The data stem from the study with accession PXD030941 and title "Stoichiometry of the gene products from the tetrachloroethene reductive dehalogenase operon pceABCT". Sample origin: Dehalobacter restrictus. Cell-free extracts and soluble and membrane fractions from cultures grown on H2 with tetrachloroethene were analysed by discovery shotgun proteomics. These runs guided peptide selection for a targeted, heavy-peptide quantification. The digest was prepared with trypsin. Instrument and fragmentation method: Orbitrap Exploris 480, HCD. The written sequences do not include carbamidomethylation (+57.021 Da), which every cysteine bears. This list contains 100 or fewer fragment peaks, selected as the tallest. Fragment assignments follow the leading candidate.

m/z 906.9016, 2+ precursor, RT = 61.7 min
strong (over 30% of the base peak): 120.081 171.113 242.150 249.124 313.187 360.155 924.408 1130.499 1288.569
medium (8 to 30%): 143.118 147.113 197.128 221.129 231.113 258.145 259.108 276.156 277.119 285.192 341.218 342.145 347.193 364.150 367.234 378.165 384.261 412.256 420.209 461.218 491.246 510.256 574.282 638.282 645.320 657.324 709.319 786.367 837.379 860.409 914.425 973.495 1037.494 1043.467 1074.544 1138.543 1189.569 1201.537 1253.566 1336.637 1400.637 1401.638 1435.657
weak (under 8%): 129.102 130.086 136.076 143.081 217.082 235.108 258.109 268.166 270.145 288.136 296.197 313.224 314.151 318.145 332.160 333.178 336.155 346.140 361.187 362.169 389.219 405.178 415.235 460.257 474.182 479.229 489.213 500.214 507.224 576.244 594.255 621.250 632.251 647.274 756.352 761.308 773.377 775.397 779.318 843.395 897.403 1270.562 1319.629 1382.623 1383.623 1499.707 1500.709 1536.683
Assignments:
  147.113 y1 +K
  276.156 y2 +E
  347.193 y3 +A
  510.256 y4 +Y
  657.324 y5 +F
  786.367 y6 +E
  914.425 y7 +Q
  1043.467 y8 +E
  1130.499 y9 +S
  1201.537 y10 +A
  1288.569 y11 +S
  1536.683 y13 +TF
  277.119 b2 +EF
  378.165 b3 +T
  129.102 y1-18
  130.086 y1-17
  258.145 y2-18
  897.403 y7-17
  1270.562 y11-18
  709.319 y12-18^2
  259.108 b2-18
  360.155 b3-18
  507.224 b4-18
  594.255 b5-18
  249.124 a2
  318.145 internal TFS-18
  336.155 internal TFS
  346.140 internal YAE-18
  364.150 internal YAE
  405.178 internal QEF
  474.182 internal SEQE
  120.081 Imm-F
  136.076 Imm-Y
Peptide call: EFTFSASEQEFYAEK
Chance of being right: 0.99
Bond coverage: 13 of 14
Species: Dehalobacter restrictus
Probably co-isolated: AVAAVFDTISQAM[Oxidation]ASGEK (2+), giving b2 171.113, b3 242.150, b4 313.187, y3 333.178, b5 412.256, y4 420.209, y5 491.246, y6 638.282, b8 775.397, y8 837.379, y9 924.408, y10 1037.494, y11 1138.543, y12 1253.566, y13 1400.637, y14 1499.707